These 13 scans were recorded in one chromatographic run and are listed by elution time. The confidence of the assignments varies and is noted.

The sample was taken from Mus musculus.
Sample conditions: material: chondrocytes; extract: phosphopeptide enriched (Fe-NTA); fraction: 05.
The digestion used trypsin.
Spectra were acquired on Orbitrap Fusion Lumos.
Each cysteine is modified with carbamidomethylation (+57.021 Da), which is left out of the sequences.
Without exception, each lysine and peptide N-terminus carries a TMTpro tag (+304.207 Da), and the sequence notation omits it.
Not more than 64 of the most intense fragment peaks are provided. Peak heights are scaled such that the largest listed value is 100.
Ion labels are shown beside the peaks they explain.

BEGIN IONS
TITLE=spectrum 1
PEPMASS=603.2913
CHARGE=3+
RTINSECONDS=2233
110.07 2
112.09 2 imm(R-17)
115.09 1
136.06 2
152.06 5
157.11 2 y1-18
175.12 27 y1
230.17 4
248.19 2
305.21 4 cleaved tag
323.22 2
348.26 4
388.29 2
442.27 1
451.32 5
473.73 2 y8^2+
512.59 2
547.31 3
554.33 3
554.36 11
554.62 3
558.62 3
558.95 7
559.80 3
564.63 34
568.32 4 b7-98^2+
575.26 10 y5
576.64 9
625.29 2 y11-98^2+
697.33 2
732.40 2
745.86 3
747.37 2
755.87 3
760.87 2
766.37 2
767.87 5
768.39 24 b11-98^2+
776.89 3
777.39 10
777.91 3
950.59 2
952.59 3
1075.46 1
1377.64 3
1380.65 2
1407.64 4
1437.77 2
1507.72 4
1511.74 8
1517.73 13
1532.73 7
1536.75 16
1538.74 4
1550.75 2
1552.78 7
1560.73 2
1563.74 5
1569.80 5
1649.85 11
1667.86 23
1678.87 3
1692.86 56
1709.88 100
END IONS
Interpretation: RSFS(ph)SQRPGMDR
ID confidence: 0.45
Lower-ranked matches: RS(ph)FSSQRPGMDR, probability 0.40; RSFSS(ph)QRPGMDR, probability 0.05
These differ only in where the modification sits.

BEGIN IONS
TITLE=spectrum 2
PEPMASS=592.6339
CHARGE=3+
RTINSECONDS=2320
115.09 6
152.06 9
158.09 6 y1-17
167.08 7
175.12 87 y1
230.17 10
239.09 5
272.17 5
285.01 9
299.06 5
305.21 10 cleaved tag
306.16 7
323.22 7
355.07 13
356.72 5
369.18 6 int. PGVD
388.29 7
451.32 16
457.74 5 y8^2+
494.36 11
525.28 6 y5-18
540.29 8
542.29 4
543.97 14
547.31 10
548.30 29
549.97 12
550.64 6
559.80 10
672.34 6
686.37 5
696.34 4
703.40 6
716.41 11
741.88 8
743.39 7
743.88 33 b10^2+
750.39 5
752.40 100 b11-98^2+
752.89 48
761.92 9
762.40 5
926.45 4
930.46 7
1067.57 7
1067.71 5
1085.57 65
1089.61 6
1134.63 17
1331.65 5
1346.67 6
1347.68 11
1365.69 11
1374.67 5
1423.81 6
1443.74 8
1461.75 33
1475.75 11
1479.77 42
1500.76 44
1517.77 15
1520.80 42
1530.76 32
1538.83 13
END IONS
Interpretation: RS(ph)FSSQRPGVDR
ID confidence: 0.45
Lower-ranked matches: RSFS(ph)SQRPGVDR, probability 0.40; RSFSS(ph)QRPGVDR, probability 0.05
These differ only in where the modification sits.

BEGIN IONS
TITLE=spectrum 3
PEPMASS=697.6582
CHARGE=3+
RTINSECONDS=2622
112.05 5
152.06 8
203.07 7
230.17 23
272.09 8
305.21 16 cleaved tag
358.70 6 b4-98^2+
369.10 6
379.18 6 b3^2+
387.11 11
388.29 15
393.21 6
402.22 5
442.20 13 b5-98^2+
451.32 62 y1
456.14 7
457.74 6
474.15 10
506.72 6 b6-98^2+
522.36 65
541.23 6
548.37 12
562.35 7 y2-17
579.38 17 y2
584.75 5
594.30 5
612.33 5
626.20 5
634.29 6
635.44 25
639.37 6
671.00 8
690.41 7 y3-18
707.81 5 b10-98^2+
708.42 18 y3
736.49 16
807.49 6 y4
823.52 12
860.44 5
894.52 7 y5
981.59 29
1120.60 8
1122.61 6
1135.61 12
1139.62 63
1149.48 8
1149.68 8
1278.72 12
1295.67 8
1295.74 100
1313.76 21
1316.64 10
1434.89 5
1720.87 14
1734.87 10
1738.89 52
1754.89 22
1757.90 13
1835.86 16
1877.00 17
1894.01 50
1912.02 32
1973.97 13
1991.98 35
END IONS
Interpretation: ERS(ph)GS(ph)ESSVEQK
ID confidence: 0.95
Lower-ranked matches: none in contention

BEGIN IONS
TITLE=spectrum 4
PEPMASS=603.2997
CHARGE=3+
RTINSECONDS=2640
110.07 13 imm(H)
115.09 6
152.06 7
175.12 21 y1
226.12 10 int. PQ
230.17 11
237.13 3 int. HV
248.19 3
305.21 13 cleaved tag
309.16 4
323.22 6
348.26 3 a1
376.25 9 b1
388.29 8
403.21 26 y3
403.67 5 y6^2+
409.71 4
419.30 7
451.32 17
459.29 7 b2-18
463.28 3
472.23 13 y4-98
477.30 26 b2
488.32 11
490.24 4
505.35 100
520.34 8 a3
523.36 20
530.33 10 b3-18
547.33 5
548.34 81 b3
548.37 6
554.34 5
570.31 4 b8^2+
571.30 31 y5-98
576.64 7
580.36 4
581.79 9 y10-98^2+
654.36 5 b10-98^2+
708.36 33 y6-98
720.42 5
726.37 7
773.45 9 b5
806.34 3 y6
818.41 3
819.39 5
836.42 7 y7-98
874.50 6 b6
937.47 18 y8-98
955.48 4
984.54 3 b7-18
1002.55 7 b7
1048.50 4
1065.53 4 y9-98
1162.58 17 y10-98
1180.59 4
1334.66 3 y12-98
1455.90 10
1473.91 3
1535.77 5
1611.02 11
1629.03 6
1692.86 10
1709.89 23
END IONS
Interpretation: ATAPQTQHVS(ph)PMR
ID confidence: 0.99
Lower-ranked matches: none in contention

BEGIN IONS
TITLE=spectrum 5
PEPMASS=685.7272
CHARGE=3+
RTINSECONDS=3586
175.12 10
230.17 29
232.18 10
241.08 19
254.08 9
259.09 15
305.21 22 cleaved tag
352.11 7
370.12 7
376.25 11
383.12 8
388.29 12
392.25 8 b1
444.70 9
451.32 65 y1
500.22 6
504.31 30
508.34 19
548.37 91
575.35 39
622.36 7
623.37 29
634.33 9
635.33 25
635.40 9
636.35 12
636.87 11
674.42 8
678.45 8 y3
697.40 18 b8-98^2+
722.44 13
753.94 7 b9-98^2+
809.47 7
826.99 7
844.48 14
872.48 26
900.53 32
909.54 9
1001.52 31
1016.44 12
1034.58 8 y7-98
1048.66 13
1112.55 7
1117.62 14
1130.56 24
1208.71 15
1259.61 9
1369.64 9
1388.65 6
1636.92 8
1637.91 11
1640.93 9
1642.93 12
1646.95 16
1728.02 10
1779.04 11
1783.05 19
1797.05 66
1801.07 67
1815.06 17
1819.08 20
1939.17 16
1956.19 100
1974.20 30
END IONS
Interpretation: SKVGS(ph)TENIK
ID confidence: 0.50
Lower-ranked matches: SKVGST(ph)ENIK, probability 0.40
These differ only in where the modification sits.

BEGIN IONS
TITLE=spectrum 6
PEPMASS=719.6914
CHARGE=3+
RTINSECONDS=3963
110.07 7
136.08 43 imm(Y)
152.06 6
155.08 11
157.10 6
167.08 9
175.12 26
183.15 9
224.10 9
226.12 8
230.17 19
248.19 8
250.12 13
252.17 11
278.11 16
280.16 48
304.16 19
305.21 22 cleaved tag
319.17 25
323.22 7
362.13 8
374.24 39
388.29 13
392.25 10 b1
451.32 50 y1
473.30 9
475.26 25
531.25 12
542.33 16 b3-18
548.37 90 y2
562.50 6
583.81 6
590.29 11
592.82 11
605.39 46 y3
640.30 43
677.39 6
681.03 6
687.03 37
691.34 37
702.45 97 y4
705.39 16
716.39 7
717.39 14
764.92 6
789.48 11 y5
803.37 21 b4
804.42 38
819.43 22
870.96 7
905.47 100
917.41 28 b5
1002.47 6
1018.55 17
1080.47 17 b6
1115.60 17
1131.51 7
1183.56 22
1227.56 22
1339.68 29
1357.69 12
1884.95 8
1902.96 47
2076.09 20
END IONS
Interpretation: SPAY(ph)NYESASPGPK via the M+1 peak
ID confidence: 0.90
Lower-ranked matches: none in contention

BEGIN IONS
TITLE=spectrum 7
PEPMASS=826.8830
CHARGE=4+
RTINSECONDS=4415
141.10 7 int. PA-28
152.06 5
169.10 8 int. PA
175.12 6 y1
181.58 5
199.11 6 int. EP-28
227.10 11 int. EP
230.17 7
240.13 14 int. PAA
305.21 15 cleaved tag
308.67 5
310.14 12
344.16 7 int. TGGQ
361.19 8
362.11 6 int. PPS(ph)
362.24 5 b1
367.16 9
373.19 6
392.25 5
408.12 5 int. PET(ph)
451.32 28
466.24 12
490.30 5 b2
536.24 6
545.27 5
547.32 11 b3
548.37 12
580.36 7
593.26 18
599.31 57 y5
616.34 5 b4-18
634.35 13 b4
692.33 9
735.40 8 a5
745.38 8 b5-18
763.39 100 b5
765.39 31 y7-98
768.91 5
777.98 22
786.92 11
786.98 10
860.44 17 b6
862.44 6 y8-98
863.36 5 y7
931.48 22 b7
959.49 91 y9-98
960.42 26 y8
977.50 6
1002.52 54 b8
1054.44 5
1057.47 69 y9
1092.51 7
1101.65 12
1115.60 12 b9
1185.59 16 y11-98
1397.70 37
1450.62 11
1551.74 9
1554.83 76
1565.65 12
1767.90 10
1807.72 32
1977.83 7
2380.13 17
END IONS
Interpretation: GQGSEPAAITGGQVGPET(ph)PEPPPS(ph)PPETR
ID confidence: 0.80
Lower-ranked matches: GQGSEPAAIT(ph)GGQVGPETPEPPPS(ph)PPETR, probability 0.15
These differ only in where the modification sits.

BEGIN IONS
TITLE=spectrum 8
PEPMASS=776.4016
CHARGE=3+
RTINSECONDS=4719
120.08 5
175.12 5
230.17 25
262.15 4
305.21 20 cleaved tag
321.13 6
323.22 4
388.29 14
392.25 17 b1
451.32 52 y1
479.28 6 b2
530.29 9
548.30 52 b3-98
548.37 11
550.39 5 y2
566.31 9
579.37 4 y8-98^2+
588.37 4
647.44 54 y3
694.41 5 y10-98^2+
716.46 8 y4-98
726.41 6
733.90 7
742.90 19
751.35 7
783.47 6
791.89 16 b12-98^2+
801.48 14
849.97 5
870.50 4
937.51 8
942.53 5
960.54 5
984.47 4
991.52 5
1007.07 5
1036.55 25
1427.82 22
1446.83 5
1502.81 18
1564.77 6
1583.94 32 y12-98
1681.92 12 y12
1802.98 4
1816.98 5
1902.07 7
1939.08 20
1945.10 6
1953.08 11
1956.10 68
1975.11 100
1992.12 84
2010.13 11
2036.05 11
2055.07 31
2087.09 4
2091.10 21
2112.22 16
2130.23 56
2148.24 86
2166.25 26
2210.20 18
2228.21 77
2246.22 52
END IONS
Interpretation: SSS(ph)PVTELTARS(ph)PVK
ID confidence: 0.90
Lower-ranked matches: none in contention

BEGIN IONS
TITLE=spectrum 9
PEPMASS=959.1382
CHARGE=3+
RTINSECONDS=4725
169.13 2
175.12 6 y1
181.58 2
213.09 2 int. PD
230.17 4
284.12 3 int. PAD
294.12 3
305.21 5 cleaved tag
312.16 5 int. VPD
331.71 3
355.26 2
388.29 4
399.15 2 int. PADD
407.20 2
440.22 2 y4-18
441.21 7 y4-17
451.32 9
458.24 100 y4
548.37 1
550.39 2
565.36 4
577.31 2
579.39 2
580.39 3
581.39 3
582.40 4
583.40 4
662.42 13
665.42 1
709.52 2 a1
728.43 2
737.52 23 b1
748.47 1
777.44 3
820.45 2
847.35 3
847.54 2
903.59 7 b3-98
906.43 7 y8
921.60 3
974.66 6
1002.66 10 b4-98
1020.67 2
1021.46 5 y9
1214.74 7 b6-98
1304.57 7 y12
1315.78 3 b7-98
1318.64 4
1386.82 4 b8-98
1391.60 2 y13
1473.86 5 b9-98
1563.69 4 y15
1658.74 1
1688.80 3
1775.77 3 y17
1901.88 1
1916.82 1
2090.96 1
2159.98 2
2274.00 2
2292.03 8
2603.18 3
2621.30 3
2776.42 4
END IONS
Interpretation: KPS(ph)VPDTASPADDSFVDPGER
ID confidence: 0.95
Lower-ranked matches: none in contention

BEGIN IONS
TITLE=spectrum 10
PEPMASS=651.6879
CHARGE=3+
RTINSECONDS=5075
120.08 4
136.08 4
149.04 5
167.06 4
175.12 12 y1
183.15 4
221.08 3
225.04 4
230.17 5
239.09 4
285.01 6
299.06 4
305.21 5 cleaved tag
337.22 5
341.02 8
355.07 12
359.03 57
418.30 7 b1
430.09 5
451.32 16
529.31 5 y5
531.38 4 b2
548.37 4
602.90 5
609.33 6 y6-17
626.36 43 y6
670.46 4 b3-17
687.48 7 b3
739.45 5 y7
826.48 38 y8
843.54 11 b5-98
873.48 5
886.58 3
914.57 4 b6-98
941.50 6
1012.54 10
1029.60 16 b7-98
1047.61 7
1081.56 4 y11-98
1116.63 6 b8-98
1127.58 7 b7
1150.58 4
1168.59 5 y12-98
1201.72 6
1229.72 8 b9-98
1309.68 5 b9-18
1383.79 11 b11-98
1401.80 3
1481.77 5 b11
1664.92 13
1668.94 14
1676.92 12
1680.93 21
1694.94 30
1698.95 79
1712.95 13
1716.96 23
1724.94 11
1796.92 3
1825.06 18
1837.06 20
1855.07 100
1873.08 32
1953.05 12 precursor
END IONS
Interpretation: LLRSS(ph)ADSLPGPISR
ID confidence: 0.80
Lower-ranked matches: LLRS(ph)SADSLPGPISR, probability 0.15
These differ only in where the modification sits.

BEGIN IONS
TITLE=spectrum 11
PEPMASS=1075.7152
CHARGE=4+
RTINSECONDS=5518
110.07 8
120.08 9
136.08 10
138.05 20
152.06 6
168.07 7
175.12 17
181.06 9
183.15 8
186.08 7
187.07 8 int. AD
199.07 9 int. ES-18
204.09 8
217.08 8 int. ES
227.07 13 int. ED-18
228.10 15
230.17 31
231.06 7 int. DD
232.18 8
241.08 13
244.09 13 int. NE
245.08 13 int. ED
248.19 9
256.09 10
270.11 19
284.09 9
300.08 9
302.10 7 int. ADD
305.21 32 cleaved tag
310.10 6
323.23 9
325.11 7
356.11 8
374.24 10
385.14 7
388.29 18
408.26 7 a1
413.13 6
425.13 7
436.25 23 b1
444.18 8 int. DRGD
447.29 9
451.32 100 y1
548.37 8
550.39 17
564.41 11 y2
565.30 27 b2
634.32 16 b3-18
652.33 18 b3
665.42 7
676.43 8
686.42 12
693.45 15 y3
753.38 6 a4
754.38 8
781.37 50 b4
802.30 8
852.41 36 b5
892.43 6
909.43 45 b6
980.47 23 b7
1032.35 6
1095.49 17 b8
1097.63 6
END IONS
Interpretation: MESEAGADDS(ph)AEEGDLLDDDDNEDRGDDQLELK
ID confidence: 0.90
Lower-ranked matches: none in contention

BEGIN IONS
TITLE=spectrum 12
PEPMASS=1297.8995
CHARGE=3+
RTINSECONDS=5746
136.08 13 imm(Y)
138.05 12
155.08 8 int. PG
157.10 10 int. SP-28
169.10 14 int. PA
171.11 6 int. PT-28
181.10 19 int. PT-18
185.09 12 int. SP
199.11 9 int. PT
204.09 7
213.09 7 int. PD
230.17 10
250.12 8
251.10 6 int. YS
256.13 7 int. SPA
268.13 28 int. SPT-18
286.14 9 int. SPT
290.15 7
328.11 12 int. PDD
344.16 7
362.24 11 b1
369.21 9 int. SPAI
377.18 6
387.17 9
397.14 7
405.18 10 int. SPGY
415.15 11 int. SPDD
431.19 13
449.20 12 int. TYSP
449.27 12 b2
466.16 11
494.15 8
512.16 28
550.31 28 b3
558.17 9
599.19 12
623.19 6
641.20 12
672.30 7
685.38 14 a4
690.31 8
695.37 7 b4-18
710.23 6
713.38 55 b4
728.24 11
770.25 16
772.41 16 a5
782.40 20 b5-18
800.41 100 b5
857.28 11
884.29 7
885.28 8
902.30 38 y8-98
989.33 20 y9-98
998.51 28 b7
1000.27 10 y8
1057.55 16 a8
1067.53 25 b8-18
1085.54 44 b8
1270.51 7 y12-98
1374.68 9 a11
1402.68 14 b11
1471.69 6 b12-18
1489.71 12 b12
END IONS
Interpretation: GSTYSPTSPGYSPTSPTYSLTSPAISPDDS(ph)DEEN
ID confidence: 0.85
Lower-ranked matches: none in contention

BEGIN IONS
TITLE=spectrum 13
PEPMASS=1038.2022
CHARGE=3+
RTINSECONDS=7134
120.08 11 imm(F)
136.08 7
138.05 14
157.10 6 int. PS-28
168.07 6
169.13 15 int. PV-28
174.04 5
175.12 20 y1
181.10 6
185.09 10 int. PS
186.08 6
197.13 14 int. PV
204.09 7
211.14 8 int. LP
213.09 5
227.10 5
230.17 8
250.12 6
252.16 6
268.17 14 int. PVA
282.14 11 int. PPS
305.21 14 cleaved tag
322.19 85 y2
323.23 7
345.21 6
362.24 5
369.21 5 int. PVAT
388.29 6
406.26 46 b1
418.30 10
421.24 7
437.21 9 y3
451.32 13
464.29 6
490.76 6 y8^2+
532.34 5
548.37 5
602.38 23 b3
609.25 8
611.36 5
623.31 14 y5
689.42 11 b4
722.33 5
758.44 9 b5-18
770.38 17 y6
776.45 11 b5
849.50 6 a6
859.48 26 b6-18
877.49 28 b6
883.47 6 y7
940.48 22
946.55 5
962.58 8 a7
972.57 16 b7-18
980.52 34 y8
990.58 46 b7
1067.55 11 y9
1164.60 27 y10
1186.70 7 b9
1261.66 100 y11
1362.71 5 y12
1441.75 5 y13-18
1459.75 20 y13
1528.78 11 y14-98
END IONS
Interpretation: TPVSSTLPVATQS(ph)PTPPSPLFSVDFR
ID confidence: 0.95
Lower-ranked matches: none in contention